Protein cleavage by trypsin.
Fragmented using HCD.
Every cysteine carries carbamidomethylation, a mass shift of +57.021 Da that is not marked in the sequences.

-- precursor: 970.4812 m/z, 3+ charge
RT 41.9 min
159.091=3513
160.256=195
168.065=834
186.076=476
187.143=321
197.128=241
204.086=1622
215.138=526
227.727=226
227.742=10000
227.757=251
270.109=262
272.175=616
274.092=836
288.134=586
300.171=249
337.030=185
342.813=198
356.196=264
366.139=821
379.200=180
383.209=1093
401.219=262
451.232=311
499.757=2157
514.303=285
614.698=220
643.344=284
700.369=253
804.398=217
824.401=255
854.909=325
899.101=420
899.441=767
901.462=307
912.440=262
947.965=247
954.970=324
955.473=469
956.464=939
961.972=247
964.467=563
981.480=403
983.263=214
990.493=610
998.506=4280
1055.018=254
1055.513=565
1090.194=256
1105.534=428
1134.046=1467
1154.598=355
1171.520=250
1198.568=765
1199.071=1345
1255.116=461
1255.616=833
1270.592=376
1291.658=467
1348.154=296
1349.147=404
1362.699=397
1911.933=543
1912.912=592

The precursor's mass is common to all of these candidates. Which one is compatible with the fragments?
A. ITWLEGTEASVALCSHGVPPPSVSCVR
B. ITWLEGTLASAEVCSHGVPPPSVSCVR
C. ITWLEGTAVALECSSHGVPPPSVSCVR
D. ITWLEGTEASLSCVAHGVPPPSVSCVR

D: ITWLEGTEASLSCVAHGVPPPSVSCVR. Matching the b and y ions to the spectrum gives 22 for A, 20 for B, 20 for C and 24 for D.

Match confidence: 99%
Peak labels:
mz,ion
804.398,y7+
901.462,y8+
451.232,y8++
998.506,y9+
499.757,y9++
1154.598,y11+
1291.658,y12+
1362.699,y13+
854.909,y16++
954.970,y18++
990.493,y19++
1055.018,y20++
1105.534,y21++
1134.046,y22++
1198.568,y23++
1255.116,y24++
1348.154,y25++
899.101,y25+++
215.138,b2+
401.219,b3+
514.303,b4+
643.344,b5+
700.369,b6+
1911.933,b18+
956.464,b18++
981.480,y9-NH3+
197.128,b2-H2O+
383.209,b3-H2O+
912.440,b8-H2O+
187.143,a2+
964.467,parent-H2O+++
272.175,int WL-CO
288.134,int TW
300.171,int WL
379.200,int PPPS
159.091,imm. W
899.441,y25+++ 13C
955.473,y18++ 13C
1055.513,y20++ 13C
1199.071,y23++ 13C
1255.616,y24++ 13C